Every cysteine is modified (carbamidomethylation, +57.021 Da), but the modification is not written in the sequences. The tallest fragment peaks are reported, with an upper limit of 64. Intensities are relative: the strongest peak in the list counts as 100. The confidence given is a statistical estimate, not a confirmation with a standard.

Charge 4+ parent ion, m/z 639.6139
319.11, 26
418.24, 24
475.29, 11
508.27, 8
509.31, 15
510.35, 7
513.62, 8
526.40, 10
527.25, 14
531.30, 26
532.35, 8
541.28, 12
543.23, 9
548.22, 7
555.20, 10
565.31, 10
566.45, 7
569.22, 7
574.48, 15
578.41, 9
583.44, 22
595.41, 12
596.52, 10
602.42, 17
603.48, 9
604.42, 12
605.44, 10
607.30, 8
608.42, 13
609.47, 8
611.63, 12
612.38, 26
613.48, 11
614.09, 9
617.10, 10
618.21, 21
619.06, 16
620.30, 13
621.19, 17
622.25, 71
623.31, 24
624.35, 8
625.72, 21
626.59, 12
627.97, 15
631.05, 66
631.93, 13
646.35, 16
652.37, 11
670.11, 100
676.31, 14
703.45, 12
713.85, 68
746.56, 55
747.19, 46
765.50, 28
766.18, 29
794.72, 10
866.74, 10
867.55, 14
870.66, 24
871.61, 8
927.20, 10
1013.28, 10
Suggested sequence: LHTASDLLGNHSLGLPLITALVGSR (confidence 99%)
Modified residues: none
Molecular formula: C113H191N33O34
Monoisotopic mass: 2554.4231 Da
Explained intensity: 28%
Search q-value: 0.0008
Peak labels:
319.11,y3
418.24,y4
531.30,y5
532.35,y5 M+1
569.22,y17+++
602.42,y6
603.48,y6 M+1
607.30,b6-H2O
703.45,y7
713.85,b21+++
746.56,b22+++
765.50,b15++ or b23+++
870.66,b17++
927.20,b18++
1013.28,b20++

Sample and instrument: Experimental condition: run type: standard; material: synthetic tryptic peptide pool. Spectra from Orbitrap Fusion ETD, fragmentation method CID. Fragment m/z values are accurate only to about 0.5. Material: synthetic peptides.